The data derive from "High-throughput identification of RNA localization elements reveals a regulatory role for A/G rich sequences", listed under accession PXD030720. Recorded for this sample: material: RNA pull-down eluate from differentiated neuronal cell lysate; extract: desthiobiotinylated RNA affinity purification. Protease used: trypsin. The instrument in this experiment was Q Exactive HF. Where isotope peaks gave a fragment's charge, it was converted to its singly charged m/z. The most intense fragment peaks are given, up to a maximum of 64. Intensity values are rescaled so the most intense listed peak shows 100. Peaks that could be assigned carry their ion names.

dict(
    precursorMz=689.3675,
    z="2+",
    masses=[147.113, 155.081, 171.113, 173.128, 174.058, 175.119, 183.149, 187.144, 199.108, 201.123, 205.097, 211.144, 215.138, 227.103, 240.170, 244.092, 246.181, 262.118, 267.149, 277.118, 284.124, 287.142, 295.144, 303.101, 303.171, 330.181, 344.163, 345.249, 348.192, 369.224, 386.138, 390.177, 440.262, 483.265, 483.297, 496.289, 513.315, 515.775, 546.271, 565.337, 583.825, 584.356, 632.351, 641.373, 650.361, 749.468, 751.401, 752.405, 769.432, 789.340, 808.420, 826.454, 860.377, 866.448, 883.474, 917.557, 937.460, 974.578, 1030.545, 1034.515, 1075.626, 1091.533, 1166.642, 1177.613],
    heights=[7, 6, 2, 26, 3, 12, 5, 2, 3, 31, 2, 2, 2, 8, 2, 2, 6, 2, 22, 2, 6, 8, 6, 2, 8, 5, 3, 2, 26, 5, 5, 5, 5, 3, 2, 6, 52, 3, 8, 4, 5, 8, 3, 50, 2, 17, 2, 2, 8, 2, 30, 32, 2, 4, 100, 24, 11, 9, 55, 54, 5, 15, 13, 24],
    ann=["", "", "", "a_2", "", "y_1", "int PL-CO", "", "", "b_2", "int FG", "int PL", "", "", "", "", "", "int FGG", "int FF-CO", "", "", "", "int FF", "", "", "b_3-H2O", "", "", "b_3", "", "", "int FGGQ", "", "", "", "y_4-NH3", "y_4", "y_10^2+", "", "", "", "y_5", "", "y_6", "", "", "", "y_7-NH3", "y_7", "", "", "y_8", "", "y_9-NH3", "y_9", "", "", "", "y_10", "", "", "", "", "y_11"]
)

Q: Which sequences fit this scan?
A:
1) SLFFGGQGAPLQR [99%]

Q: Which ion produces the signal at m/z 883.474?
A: The peak at m/z 883.474 is the ion y_9, which here means the last 9 residues (GGQGAPLQR), charge 1+.

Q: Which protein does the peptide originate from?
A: tRNA endonuclease ANKZF1 (Ankzf1, Q80UU1), residues 328 to 340.

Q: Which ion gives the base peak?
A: Ion y_9 is the peak at m/z 883.474: the last 9 residues (GGQGAPLQR), charge 1+.

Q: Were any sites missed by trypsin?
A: No missed cleavages.